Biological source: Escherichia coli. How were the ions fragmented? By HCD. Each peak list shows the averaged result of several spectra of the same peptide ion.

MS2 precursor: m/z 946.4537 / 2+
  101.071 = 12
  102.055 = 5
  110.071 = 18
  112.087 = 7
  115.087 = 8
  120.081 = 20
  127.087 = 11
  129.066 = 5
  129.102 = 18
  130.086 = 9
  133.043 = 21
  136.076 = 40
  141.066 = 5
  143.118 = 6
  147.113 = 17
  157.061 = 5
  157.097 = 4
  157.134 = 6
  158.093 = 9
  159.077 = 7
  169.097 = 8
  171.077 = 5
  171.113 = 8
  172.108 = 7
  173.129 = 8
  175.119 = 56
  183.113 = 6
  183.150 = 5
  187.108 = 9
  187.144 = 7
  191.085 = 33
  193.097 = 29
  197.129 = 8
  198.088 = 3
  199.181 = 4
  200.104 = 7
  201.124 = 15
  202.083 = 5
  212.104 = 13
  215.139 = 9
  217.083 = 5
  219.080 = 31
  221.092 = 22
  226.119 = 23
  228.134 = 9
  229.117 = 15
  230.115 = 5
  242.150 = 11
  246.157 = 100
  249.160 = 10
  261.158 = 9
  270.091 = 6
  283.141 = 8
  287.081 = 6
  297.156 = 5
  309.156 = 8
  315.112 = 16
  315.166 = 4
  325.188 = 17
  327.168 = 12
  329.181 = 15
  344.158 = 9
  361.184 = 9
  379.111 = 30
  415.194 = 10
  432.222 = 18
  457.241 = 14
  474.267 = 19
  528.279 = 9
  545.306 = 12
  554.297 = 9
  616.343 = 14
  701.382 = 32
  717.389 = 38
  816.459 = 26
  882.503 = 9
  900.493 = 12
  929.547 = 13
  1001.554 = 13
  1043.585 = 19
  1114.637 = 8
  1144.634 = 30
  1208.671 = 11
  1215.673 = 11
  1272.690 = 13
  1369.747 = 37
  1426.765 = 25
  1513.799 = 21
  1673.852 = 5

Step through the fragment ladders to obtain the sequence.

In neutral form, the 2+ precursor at m/z 946.4537 has a mass of 1890.893 Da.

The y series goes from the C-terminus, and its starting value is water plus a proton (19.018):
y1 175.119: +156.101 = R
y2 246.157: +71.038 = A
y3 361.184: +115.027 = D
y4 432.222: +71.038 = A
y5 545.306: +113.084 = L/I
y6 616.343: +71.037 = A
y7 717.389: +101.046 = T
y8 816.459: +99.070 = V
y9 929.547: +113.088 = L/I
y10 1043.585: +114.038 = N
y11 1144.634: +101.049 = T
y12 1215.673: +71.039 = A
y13 1272.690: +57.017 = G
y14 1369.747: +97.057 = P
y15 1426.765: +57.018 = G
y16 1513.799: +87.034 = S
The whole peptide (MH+) lies 378.10 above the last y ion, matching a stretch of undetermined residues

From a start of one proton (1.007), the b ions read from the N-terminal end:
b2 219.080: +218.073 = a gap that may be A + M(+15.99), or M + S (this step gives no order)
b(n) 379.111: +160.031 = a gap that may be C + G (this step gives no order)

What the steps support is <218.073><160.031>SGPGATNLVTALADAR; they leave the rest open. Any L could be I.

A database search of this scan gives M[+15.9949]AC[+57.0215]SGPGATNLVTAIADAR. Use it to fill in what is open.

M[+15.9949]A weighs 218.073, for the gap of 218.073.
C[+57.0215] weighs 160.031, for the gap of 160.031.
Total: 1890.893 Da calculated, 1890.893 Da from the precursor.

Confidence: 99%
Fragment matches: 175.12 = y1 | 246.16 = y2 | 361.18 = y3 | 432.22 = y4 | 545.31 = y5 | 616.34 = y6 | 717.39 = y7 | 816.46 = y8 | 929.55 = y9 | 1043.59 = y10 | 1144.63 = y11 | 1215.67 = y12 | 1272.69 = y13 | 1369.75 = y14 | 1426.77 = y15 | 1513.80 = y16 | 219.08 = b2 | 379.11 = b3 | 158.09 = y1-NH3 | 344.16 = y3-NH3 | 415.19 = y4-NH3 | 528.28 = y5-NH3 | 315.11 = b3-CH4SO | 191.09 = a2 | 101.07 = int(GA-CO) | 129.07 = int(GA) | 173.13 = int(VT-CO) | 183.11 = int(VT-H2O) | 201.12 = int(VT) | 212.10 = int(GPG) | 226.12 = int(PGA) | 228.13 = int(NL) | 230.12 = int(GAT) | 283.14 = int(GPGA) | 327.17 = int(PGAT) | 329.18 = int(TNL) | 554.30 = int(PGATNL) | 112.09 = immonium R-NH3 | 133.04 = immonium C(cam)